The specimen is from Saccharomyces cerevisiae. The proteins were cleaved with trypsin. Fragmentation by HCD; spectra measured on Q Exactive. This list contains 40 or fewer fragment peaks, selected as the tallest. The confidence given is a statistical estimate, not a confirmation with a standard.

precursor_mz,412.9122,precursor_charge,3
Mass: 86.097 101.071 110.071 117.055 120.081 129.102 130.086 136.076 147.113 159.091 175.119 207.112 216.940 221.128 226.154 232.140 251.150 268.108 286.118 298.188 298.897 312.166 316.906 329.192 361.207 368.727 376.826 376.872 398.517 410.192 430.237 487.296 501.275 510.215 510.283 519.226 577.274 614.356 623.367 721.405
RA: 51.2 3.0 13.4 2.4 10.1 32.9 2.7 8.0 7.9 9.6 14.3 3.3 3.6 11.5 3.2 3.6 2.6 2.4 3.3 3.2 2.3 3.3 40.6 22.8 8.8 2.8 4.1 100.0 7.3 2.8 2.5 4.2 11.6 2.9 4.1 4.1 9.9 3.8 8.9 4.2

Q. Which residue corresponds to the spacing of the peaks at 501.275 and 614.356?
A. Here the gap is 113.081, a match for leucine or isoleucine (L/I) with its residue mass of 113.084.

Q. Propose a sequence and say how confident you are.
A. KPHFIIATPGR
Confidence: firm

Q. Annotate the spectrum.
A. imm(L/I) at 86.097, imm(H) at 110.071, imm(F) at 120.081, y1 at 175.119, y4-NH3 2+ at 207.112, b2 at 226.154, y2 at 232.140, y3-NH3 at 312.166, y3 at 329.192, b6 2+ at 368.727, y4 at 430.237, y5 at 501.275, b4 at 510.283, y6 at 614.356, b5 at 623.367